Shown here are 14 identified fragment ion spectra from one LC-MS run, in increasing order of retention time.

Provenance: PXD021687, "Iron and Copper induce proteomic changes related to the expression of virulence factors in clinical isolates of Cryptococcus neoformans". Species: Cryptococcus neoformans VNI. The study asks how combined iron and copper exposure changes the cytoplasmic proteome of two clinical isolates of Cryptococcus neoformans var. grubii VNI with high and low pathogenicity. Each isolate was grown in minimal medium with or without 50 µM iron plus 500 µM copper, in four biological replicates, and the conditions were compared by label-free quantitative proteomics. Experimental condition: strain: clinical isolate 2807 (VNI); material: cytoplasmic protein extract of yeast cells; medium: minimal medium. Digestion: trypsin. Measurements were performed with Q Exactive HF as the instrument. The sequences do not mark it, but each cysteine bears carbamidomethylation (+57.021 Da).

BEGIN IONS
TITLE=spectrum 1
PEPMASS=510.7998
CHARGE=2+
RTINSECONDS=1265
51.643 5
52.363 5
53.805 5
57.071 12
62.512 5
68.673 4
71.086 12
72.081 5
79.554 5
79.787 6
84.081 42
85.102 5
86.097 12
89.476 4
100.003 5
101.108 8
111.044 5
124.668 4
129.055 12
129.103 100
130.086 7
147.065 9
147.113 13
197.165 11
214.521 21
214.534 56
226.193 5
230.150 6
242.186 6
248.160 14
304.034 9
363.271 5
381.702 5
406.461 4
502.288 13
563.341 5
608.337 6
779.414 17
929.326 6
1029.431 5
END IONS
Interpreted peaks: 147.11 y1, 248.16 y2, 563.34 y5, 779.41 y7, 242.19 b2, 129.10 y1-H2O, 130.09 y1-NH3, 230.15 y2-H2O, 101.11 a1, 502.29 prec-NH3++, 84.08 Imm-K-NH3, 86.10 Imm-L/I
Peptide: KLSETTITK
Est. probability: 0.99

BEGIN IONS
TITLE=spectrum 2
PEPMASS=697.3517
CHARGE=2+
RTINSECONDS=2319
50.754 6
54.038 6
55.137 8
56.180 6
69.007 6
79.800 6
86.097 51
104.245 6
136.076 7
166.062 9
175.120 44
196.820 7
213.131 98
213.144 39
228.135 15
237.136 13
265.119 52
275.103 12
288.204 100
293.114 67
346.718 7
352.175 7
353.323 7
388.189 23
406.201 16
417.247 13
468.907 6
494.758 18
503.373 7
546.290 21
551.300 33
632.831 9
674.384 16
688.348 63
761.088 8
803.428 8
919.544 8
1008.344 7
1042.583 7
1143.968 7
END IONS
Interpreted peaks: 175.12 y1, 288.20 y2, 417.25 y3, 546.29 y4, 674.38 y5, 803.43 y6, 494.76 y8++, 551.30 y9++, 632.83 y10++, 293.11 b2, 406.20 b3, 275.10 b2-H2O, 388.19 b3-H2O, 265.12 a2, 688.35 prec-H2O++, 228.14 int LN, 86.10 Imm-L/I, 136.08 Imm-Y
Peptide: EYLNAEKEEIR
Est. probability: 0.99

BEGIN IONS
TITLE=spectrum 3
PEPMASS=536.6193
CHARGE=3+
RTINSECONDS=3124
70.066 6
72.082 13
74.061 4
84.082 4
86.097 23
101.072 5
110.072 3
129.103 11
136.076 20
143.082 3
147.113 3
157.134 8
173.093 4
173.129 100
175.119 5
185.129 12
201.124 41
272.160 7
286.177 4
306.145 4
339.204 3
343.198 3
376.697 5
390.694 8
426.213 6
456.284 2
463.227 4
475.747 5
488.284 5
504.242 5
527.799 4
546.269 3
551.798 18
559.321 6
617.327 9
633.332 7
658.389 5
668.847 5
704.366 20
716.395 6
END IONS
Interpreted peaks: 175.12 y1, 463.23 y4, 551.80 y10++, 633.33 y11++, 668.85 y12++, 704.37 y13++, 201.12 b2, 272.16 b3, 343.20 b4, 74.06 a1, 173.13 a2, 143.08 int AA, 306.15 int AAY, 70.07 Imm-P, 72.08 Imm-V, 84.08 Imm-K-NH3, 86.10 Imm-L/I, 136.08 Imm-Y
Peptide: TVAAYPDISKVSNSR
Est. probability: 0.90
Likely also present: IATAVLEAER (2+), giving 185.13 b2, 286.18 b3, 456.28 b5, 504.24 y4, 617.33 y5, 716.40 y6

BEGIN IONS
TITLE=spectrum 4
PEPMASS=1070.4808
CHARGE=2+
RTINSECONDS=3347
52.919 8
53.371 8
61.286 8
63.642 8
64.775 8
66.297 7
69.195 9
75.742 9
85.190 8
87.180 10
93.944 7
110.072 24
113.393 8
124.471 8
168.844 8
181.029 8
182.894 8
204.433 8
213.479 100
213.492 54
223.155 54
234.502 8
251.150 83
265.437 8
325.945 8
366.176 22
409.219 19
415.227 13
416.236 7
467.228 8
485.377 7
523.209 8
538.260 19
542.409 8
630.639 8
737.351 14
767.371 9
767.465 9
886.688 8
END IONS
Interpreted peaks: 409.22 y3, 767.37 y7, 251.15 b2, 366.18 b3, 467.23 b4, 538.26 b5, 737.35 b7, 223.16 a2, 110.07 Imm-H
Peptide: HIDTAQAYNTEEATGESFR
Est. probability: 0.90

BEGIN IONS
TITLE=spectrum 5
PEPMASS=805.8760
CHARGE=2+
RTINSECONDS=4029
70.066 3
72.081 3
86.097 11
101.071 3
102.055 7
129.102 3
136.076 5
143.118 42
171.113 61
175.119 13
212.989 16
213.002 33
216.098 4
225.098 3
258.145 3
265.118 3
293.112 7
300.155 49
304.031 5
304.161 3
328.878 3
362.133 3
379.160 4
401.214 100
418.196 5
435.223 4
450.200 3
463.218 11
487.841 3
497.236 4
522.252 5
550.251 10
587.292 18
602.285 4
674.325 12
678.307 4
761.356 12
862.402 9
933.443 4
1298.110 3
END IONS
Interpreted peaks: 175.12 y1, 304.16 y2, 401.21 y3, 587.29 y4, 674.33 y5, 761.36 y6, 862.40 y7, 933.44 y8, 171.11 b2, 300.16 b3, 463.22 b4, 550.25 b5, 678.31 b6, 522.25 y9-H2O++, 143.12 a2, 435.22 a4, 216.10 int SQ, 265.12 int EY-CO, 293.11 int EY, 379.16 int YSQ, 450.20 int YSQA, 70.07 Imm-P, 86.10 Imm-L/I, 101.07 Imm-Q, 102.06 Imm-E, 136.08 Imm-Y
Peptide: GIEYSQATSSWPER
Est. probability: 0.99

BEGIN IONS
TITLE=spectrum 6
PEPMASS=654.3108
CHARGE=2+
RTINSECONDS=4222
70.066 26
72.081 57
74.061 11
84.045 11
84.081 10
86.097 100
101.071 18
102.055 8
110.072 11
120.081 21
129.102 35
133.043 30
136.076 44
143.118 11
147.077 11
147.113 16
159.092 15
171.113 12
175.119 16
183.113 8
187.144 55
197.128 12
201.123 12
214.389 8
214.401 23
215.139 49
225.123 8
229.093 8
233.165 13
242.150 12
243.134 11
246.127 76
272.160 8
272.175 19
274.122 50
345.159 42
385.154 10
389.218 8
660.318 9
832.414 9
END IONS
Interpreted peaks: 175.12 y1, 832.41 y8, 274.12 b2, 345.16 b3, 133.04 a1, 246.13 a2, 143.12 int GL-CO, 171.11 int GL, 72.08 Imm-V, 74.06 Imm-T, 86.10 Imm-L/I
Peptide: CIAMDGTDGLVR
Est. probability: 0.90

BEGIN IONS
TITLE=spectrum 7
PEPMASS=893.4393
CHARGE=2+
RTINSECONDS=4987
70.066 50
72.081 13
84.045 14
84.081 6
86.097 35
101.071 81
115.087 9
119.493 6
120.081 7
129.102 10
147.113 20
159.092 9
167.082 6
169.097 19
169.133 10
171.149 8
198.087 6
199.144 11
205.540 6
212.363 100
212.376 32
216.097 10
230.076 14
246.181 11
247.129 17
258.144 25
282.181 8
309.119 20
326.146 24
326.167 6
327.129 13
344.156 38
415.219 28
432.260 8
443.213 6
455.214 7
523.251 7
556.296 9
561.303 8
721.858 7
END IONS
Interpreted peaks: 147.11 y1, 246.18 y2, 432.26 y3, 561.30 y4, 721.86 y12++, 216.10 b2, 344.16 b3, 129.10 y1-H2O, 198.09 b2-H2O, 326.15 b3-H2O, 327.13 b3-NH3, 523.25 b5-NH3, 101.07 a1, 455.21 int PVEE, 70.07 Imm-P, 72.08 Imm-V, 84.05 Imm-E-H2O, 84.08 Imm-K-NH3, 86.10 Imm-L/I, 159.09 Imm-W
Peptide: QSQPVEEGQLEEWVK
Est. probability: 0.90

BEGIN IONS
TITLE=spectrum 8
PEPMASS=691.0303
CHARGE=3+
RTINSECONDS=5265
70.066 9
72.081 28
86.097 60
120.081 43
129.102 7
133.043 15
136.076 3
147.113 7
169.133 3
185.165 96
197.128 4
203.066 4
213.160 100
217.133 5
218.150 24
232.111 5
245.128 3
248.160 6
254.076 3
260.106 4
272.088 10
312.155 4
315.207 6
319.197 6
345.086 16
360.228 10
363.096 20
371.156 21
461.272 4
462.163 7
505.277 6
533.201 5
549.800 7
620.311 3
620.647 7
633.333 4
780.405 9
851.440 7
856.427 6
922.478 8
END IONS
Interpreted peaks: 147.11 y1, 218.15 y2, 461.27 y4, 856.43 y15++, 620.31 y16+++, 213.16 b2, 360.23 b3, 129.10 y1-H2O, 185.17 a2, 169.13 int PV-CO, 197.13 int PV, 217.13 int FP-CO, 245.13 int FP, 312.16 int PVD, 70.07 Imm-P, 72.08 Imm-V, 86.10 Imm-L/I, 120.08 Imm-F, 136.08 Imm-Y, 620.65 y16+++ M+1
Peptide: LVFPVDYVTADKFDKDAK
Est. probability: 0.90

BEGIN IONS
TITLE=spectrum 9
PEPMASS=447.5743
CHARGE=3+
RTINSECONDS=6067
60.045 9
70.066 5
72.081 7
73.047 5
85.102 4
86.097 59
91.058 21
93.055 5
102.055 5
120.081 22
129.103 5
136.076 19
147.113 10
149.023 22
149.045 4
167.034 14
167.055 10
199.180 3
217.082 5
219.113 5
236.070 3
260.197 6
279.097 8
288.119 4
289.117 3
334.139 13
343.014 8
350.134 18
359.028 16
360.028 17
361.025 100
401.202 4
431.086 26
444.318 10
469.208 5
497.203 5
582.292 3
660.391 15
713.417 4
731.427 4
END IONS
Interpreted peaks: 147.11 y1, 260.20 y2, 444.32 y4, 660.39 y6, 731.43 y7, 279.10 b2, 350.13 b3, 497.20 b4, 129.10 y1-H2O, 713.42 y7-H2O, 469.21 a4, 288.12 int ASE, 334.14 int DAF, 401.20 int LASE, 60.05 Imm-S, 86.10 Imm-L/I, 102.06 Imm-E, 120.08 Imm-F, 136.08 Imm-Y
Peptide: YDAFLASEALIK
Est. probability: 0.99

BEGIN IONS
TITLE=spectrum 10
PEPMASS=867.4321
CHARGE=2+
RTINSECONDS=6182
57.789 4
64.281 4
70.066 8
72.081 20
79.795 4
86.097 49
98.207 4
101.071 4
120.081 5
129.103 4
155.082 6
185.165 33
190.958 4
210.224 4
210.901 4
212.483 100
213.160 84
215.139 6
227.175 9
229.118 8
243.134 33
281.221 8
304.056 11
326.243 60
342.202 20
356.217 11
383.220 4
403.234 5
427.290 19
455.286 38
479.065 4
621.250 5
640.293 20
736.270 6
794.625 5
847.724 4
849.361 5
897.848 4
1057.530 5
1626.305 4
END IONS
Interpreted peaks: 621.25 y5, 736.27 y6, 849.36 y7, 640.29 y11++, 213.16 b2, 326.24 b3, 455.29 b4, 185.17 a2, 427.29 a4, 155.08 int PG, 215.14 int LE-CO, 227.18 int LL, 229.12 int LD, 243.13 int LE, 342.20 int ILD, 356.22 int LLE, 70.07 Imm-P, 72.08 Imm-V, 86.10 Imm-L/I
Peptide: VLLEPGYILDEDSDR
Est. probability: 0.90

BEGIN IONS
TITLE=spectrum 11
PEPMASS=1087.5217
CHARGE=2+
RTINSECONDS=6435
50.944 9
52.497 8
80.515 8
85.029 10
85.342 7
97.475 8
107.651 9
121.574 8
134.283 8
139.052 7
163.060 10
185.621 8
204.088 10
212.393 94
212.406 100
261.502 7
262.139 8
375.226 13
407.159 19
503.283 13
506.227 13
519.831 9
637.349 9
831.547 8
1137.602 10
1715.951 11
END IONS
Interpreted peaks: 262.14 y2, 375.23 y3, 503.28 y5, 407.16 b4, 506.23 b5
Peptide: TTGM[Oxidation]VTDVFPLSDYQGALDK
Est. probability: 0.90

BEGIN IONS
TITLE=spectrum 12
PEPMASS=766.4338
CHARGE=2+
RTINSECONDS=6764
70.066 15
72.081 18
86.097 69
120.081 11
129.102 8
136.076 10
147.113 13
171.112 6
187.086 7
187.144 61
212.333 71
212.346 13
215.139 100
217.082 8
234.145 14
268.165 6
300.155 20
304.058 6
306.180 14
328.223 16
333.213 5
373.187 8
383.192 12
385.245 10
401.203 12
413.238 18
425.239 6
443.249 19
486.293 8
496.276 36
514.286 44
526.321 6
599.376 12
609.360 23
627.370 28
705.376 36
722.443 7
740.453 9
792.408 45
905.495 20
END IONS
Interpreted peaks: 147.11 y1, 234.15 y2, 333.21 y3, 705.38 y7, 792.41 y8, 905.50 y9, 215.14 b2, 328.22 b3, 443.25 b4, 514.29 b5, 627.37 b6, 740.45 b7, 129.10 y1-H2O, 425.24 b4-H2O, 496.28 b5-H2O, 609.36 b6-H2O, 722.44 b7-H2O, 187.14 a2, 486.29 a5, 599.38 a6, 300.16 int LDA, 385.25 int AILS, 413.24 int LLDA, 70.07 Imm-P, 72.08 Imm-V, 86.10 Imm-L/I
Peptide: TLLDAILSPSSTVSK
Est. probability: 0.99

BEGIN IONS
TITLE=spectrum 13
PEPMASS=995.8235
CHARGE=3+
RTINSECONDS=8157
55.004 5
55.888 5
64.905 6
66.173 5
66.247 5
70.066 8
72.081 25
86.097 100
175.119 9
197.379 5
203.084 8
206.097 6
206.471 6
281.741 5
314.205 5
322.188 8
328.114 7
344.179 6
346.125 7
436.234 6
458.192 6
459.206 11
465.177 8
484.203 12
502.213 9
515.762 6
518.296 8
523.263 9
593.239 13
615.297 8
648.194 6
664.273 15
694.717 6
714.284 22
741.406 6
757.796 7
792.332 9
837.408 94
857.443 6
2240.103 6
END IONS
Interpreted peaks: 175.12 y1, 322.19 y2, 837.41 y7, 203.08 b2, 465.18 b4, 593.24 b5, 664.27 b6, 792.33 b8, 314.21 int LIS, 328.11 int DTE-H2O, 344.18 int TEL, 346.13 int DTE, 459.21 int DTEL, 70.07 Imm-P, 72.08 Imm-V, 86.10 Imm-L/I
Peptide: AMFDQAGALSGVGVDTELISSVPTSETFR
Est. probability: 0.90

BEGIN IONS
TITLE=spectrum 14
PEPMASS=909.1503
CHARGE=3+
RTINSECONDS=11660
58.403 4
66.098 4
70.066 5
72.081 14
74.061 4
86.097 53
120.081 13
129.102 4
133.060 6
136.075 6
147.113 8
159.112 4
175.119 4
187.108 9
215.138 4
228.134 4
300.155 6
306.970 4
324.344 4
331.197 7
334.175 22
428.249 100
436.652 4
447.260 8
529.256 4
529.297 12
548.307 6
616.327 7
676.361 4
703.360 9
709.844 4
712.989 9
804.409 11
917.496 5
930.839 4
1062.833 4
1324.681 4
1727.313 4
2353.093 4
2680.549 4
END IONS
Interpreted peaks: 147.11 y1, 74.06 y1++, 331.20 y3, 428.25 y4, 529.30 y5, 616.33 y6, 703.36 y7, 804.41 y8, 917.50 y9, 187.11 b2, 334.18 b3, 447.26 b4, 548.31 b5, 676.36 b7, 129.10 y1-H2O, 300.16 y6-NH3++, 159.11 a2, 215.14 int LT, 228.13 int IGG, 70.07 Imm-P, 72.08 Imm-V, 86.10 Imm-L/I, 120.08 Imm-F, 136.08 Imm-Y
Peptide: SVFLTGATGYIGGTALEAVITSSTPPSK
Est. probability: 0.90